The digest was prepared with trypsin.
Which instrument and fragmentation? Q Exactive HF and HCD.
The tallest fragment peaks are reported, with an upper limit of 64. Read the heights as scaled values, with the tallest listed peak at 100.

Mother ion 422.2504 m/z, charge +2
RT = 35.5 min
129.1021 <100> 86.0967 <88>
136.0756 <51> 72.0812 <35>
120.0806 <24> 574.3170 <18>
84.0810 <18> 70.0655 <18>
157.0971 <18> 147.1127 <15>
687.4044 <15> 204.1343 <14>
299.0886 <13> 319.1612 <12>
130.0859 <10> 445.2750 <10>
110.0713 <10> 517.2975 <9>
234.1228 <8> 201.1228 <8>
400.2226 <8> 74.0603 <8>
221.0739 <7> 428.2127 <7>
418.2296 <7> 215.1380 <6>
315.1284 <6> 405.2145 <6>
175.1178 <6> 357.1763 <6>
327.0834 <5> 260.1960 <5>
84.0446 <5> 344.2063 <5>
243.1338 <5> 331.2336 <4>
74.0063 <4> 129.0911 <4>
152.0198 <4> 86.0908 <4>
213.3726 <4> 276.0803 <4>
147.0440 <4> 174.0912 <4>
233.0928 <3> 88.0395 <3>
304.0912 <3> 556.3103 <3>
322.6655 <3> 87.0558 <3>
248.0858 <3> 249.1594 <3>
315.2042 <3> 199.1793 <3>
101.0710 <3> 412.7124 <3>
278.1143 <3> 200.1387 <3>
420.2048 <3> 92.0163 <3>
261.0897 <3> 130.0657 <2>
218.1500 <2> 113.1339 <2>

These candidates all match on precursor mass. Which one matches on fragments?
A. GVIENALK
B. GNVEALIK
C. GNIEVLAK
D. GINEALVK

Option: A; peptide: GVIENALK. The counts of b and y ions that match are 8 for A, 2 for B, 3 for C and 1 for D.

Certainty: near certain
Fragment assignments:
* 147.1127 = y1
* 260.1960 = y2
* 331.2336 = y3
* 445.2750 = y4
* 574.3170 = y5
* 687.4044 = y6
* 344.2063 = y6^2
* 157.0971 = b2
* 130.0859 = y1-NH3
* 556.3103 = y5-H2O
* 129.1021 = a2
* 215.1380 = internal IE-CO
* 243.1338 = internal IE
* 315.1284 = internal ENA
* 357.1763 = internal IEN
* 428.2127 = internal IENA
* 72.0812 = immonium V
* 84.0446 = immonium E-H2O
* 84.0810 = immonium K-NH3
* 86.0967 = immonium L/I
* 87.0558 = immonium N